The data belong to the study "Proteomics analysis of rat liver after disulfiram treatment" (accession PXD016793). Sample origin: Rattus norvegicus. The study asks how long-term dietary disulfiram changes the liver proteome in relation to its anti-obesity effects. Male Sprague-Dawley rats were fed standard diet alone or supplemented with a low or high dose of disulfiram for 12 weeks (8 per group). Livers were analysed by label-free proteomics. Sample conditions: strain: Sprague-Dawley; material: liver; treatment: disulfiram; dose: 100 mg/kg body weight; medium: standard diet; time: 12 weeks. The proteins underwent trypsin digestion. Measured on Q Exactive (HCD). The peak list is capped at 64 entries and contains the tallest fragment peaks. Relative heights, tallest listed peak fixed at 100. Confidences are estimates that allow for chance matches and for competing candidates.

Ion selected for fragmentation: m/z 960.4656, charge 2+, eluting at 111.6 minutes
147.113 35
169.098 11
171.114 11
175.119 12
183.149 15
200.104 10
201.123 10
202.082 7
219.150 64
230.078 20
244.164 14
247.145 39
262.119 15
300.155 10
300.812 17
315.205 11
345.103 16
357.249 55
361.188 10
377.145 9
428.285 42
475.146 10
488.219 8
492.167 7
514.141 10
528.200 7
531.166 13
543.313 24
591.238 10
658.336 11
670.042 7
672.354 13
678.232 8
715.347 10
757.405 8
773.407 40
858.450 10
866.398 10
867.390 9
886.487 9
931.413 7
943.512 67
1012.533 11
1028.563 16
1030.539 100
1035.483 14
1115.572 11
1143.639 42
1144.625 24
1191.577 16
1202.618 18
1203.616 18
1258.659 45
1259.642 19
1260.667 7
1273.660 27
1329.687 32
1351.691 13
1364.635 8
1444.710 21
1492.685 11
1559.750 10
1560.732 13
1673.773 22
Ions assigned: 147.113: y1, 169.098: int. AP, 171.114: int. GI, 201.123: int. LS, 202.082: int. NN[Deamidated]-CO, 219.150: a2, 230.078: int. NN[Deamidated], 247.145: b2, 262.119: int. FN, 300.155: int. ADL, 345.103: int. NN[Deamidated]D, 357.249: y3, 361.188: b3, 377.145: int. FNN[Deamidated], 428.285: y4, 543.313: y5, 591.238: b5, 672.354: y6, 773.407: y7, 886.487: y8, 943.512: y9, 1012.533: y10-H2O, 1030.539: y10, 1143.639: y11, 1258.659: y12, 1329.687: y13, 1444.710: y14, 1559.750: y15, 1673.773: y16
Candidate: VFNN[Deamidated]DADLSGITEDAPLK, 98%
Mods: deamidation on N4; Chemical formula: C83H130N20O32; Precursor mass error: +0.3 ppm; Backbone bonds with an ion: 15 of 17; Organism: Rattus norvegicus; Observed mass: 1918.917 Da